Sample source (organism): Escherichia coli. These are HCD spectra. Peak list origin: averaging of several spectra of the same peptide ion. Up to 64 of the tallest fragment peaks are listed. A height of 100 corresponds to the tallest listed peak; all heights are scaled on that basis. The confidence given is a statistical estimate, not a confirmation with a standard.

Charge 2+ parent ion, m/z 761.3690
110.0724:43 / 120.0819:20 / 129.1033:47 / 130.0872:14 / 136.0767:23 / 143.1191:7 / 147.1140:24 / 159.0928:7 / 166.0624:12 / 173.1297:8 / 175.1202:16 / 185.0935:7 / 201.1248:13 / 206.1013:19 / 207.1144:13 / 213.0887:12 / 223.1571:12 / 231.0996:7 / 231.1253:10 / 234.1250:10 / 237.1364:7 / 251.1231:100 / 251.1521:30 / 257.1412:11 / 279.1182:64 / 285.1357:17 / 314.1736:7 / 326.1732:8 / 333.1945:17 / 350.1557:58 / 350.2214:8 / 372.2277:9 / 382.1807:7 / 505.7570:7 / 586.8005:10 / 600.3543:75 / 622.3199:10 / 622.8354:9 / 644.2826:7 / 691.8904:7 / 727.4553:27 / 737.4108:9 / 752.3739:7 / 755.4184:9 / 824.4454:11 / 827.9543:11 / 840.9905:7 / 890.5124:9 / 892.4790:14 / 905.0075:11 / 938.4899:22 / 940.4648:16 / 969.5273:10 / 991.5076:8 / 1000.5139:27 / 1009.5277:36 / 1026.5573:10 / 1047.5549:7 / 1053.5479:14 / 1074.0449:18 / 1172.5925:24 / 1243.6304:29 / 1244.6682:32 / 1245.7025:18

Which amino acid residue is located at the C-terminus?
Lysine [K].

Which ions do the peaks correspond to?
147.1140 = y1 | 333.1945 = y2 | 600.3543 = y5 | 737.4108 = y6 | 824.4454 = y7 | 938.4899 = y8 | 1009.5277 = y9 | 1172.5925 = y10 | 586.8005 = y10²⁺ | 1243.6304 = y11 | 622.3199 = y11²⁺ | 279.1182 = b2 | 350.1557 = b3 | 129.1033 = y1-H2O | 130.0872 = y1-NH3 | 251.1231 = a2 | 752.3739 = precursor-H2O²⁺ | 382.1807 = int(FAY) | 110.0724 = H immonium | 120.0819 = F immonium | 136.0767 = Y immonium | 159.0928 = W immonium

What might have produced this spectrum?
1) MFAYANSHPGLWK [99%]